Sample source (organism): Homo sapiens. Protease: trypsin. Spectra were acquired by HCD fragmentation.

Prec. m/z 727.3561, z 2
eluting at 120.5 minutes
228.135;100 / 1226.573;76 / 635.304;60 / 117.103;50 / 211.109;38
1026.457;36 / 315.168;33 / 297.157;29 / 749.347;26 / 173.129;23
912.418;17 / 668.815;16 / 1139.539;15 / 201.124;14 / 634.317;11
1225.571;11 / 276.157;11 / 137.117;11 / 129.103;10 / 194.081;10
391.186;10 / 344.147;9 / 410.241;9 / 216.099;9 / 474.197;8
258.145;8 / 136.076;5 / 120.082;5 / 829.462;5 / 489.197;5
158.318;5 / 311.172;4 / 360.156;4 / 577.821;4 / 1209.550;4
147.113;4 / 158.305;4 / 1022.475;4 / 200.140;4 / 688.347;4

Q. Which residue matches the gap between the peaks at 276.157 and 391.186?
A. Observed difference: 115.029. Matching residue: aspartate (D). Residue mass: 115.027.

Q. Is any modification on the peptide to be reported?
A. Yes, list deamidation on Q11.

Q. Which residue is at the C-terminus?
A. Lysine, i.e. K.

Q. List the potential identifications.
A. VQSINYNPFDQ[+0.9840]K, probability 99%

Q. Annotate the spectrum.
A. {"120.082": "imm. F", "129.103": "y1-H2O", "136.076": "imm. Y", "147.113": "y1", "173.129": "internal SI-CO", "200.140": "a2", "201.124": "internal SI", "211.109": "b2-NH3", "216.099": "internal QS", "228.135": "b2", "258.145": "y2-H2O", "276.157": "y2", "297.157": "b3-H2O", "315.168": "b3", "360.156": "internal PFD", "391.186": "y3", "410.241": "b4-H2O", "474.197": "internal NPFD", "489.197": "internal PFDQ[+0.9840]", "635.304": "y5", "668.815": "y11-H2O 2+", "749.347": "y6", "912.418": "y7", "1026.457": "y8", "1139.539": "y9", "1209.550": "y10-NH3", "1226.573": "y10"}

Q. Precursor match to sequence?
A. Compared with the calculated m/z (727.3515), the error amounts to +6.3 ppm.